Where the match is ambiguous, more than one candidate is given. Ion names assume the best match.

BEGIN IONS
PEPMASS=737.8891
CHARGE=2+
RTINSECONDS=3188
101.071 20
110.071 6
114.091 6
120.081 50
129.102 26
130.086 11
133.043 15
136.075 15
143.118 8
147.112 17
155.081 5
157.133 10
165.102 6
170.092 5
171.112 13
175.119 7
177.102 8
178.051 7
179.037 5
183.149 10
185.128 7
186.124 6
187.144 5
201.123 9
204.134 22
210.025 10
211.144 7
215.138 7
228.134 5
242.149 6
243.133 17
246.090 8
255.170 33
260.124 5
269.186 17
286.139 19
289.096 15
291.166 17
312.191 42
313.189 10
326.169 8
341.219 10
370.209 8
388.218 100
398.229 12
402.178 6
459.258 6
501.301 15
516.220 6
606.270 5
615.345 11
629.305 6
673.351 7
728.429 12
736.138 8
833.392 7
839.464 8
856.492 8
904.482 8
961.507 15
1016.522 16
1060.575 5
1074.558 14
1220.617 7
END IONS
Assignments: 147.11 [y1 +K], 204.13 [y2 +G], 291.17 [y3 +S], 388.22 [y4 +P], 501.30 [y5 +L], 615.35 [y6 +N], 728.43 [y7 +L], 856.49 [y8 +Q], 1016.52 [y9 +C[+57.0215]], 1220.62 [y11 +GF], 255.17 [b2 +[+42.0106]-VL], 312.19 [b3 +G], 459.26 [b4 +F], 129.10 [y1-H2O], 130.09 [y1-NH3], 186.12 [y2-H2O], 370.21 [y4-H2O], 839.46 [y8-NH3], 114.09 [a1], 143.12 [internal-LG-CO], 171.11 [internal-LG], 183.15 [internal-LP-CO], 211.14 [internal-LP], 228.13 [internal-LN], 242.15 [internal-QL], 289.10 [internal-C[+57.0215]Q], 341.22 [internal-LNL], 402.18 [internal-C[+57.0215]QL], 516.22 [internal-C[+57.0215]QLN], 101.07 [Q immonium], 120.08 [F immonium], 133.04 [C(cam) immonium]
Leading candidate: [+42.0106]-VLGFC[+57.0215]QLNLPSGK (prob. 0.99)
Chemical formula: C66H107N17O19S | Precursor error: -0.9 ppm | Bonds covered: 11 of 12 | Taxon: Homo sapiens | Precursor neutral mass: 1473.764 Da | Residues the ladder does not order: V1-L2

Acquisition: The sample was sourced from Homo sapiens. The sample: run type: fraction series; material: post-mortem brain tissue; clinical group: dementia; fraction: ERLIC fraction 05. Proteolysis was carried out with trypsin. Fragmentation type: HCD.